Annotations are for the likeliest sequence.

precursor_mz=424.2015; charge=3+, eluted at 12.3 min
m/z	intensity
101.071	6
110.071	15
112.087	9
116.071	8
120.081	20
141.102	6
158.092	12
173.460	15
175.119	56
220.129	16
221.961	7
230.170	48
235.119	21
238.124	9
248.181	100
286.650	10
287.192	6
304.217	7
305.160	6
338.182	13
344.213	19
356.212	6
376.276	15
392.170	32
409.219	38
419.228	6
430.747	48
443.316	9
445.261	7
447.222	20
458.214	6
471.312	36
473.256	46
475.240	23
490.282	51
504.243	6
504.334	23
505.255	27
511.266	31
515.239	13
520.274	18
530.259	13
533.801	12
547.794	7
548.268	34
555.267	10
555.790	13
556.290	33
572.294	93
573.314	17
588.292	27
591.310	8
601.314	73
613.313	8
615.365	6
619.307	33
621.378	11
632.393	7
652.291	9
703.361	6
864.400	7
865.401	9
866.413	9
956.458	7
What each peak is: 175.12 = y1 +R, 392.17 = y3 +GC(cam), 505.26 = y4 +I, 652.29 = y5 +M(ox), 287.19 = b1 +(tmt)-G, 447.22 = b2 +C(cam), 548.27 = b3 +T, 619.31 = b4 +A, 158.09 = y1-NH3, 588.29 = y5-CH4SO, 530.26 = b3-H2O, 419.23 = a2, 520.27 = a3, 591.31 = a4, 112.09 = imm(R-NH3), 230.17 = cleaved tag
Best hit: (tmt)-GC(cam)TAM(ox)IGC(cam)R
Estimated probability: 99%
Calculated mass: 1269.5831 Da | Intensity explained: 27% | Backbone bonds with an ion: 7 of 8 | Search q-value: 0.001 | Protein: Testis-expressed protein 101 (TEX101, Q9BY14)

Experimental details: Sample from Homo sapiens. The digesting enzyme was trypsin. The fragmentation method was HCD, and the measurements were made on Orbitrap Fusion.